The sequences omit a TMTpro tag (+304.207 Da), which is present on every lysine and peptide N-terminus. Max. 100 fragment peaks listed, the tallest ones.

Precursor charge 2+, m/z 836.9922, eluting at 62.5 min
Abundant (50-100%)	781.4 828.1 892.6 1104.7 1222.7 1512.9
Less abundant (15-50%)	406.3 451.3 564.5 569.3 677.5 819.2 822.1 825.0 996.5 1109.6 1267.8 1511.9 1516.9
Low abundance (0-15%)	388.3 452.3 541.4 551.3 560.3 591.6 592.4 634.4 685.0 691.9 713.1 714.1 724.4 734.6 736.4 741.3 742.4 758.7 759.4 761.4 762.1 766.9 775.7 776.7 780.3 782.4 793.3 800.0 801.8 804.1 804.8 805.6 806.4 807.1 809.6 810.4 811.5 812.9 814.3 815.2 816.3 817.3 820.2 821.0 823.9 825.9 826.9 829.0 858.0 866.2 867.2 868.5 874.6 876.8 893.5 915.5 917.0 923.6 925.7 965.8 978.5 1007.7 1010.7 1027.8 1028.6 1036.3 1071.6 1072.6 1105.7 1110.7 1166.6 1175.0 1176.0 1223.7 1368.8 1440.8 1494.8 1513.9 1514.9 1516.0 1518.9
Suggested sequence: TYPDSQIIK, almost certain
PTMs: only the fixed ones; Cleavages seen: 8 of 8; Species: Drosophila melanogaster
Peaks accounted for:
* 406.3 = b1
* 451.3 = y1
* 452.3 = y1 isotope
* 541.4 = a2
* 551.3 = b2-H2O
* 564.5 = y2
* 569.3 = b2
* 634.4 = y8++
* 677.5 = y3
* 781.4 = b4
* 782.4 = b4 isotope
* 805.6 = y4
* 828.1 = parent-H2O++
* 868.5 = b5
* 874.6 = y5-H2O
* 892.6 = y5
* 893.5 = y5 isotope
* 978.5 = b6-H2O
* 996.5 = b6
* 1007.7 = y6
* 1104.7 = y7
* 1105.7 = y7 isotope
* 1109.6 = b7
* 1110.7 = b7 isotope
* 1222.7 = b8
* 1223.7 = b8 isotope
* 1267.8 = y8

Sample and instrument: Organism: Drosophila melanogaster. The study maps proteins in proximity to the receptor tyrosine kinase Alk in the Drosophila larval brain by in vivo proximity labelling with BirA*, TurboID and miniTurbo fused to endogenous Alk via CRISPR/Cas9 knock-in. Biotinylated proteins were enriched on streptavidin and quantified by multiplexed TMTpro LC-MS/MS against control brains. Experimental condition: material: larval brain; extract: streptavidin pull-down of biotinylated proteins. Cleavage enzyme: trypsin. Peptides were fragmented with CID and the spectra were recorded on Orbitrap Fusion Lumos. Fragment tolerance: 0.5 m/z.